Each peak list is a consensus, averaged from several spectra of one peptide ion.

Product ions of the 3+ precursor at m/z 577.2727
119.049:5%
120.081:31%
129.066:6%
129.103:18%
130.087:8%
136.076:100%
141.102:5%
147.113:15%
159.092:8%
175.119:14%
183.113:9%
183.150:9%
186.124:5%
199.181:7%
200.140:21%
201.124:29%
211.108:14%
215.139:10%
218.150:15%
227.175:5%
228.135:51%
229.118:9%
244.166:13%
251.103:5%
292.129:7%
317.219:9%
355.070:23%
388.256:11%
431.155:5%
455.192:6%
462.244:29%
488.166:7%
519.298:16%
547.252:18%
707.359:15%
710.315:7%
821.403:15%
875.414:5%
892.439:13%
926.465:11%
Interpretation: VQFGDYQANGMMAVAK
Certainty: high, 99%
Formula: C75H116N20O23S2; Monoisotopic mass: 1728.7964 Da; Share of listed intensity explained: 69%; Protein match: Arginine--tRNA ligase (argS, P11875); Position in protein: 34-49; Species: Escherichia coli; Stretches of unproven order: V1-Q2, F3-D5, G10-M11
Peak identities: immonium F 120.08, y1-18 129.10, y1-17 130.09, immonium Y 136.08, y1 147.11, a2 200.14, y2-17 201.12, b2-17 211.11, y2 218.15, b2 228.14, internal-YQ 292.13, y3 317.22, y4 388.26, y5 519.30, b5 547.25, y7 707.36, b6 710.32, y8 821.40, y9-17 875.41, y9 892.44

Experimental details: Species sampled: Escherichia coli. The spectra were recorded with HCD fragmentation.